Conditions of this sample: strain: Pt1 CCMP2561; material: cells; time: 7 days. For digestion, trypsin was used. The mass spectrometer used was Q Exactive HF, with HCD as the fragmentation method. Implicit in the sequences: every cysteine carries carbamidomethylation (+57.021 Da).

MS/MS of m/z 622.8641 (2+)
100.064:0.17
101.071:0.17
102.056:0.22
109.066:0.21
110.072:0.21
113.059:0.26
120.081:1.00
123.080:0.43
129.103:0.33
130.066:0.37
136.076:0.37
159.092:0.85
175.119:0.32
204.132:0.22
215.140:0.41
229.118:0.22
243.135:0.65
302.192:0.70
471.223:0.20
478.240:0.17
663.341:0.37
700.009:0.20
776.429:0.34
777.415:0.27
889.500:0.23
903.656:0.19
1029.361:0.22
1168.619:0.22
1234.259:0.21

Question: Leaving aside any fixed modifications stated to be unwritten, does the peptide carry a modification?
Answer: None to report.

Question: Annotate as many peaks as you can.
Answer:
y1: 175.119
y6: 663.341
y7: 776.429
y8: 889.500
b2: 243.135
a1: 102.056
a2: 215.140

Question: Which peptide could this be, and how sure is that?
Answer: ELLLLSSVTNR (confidence 99%)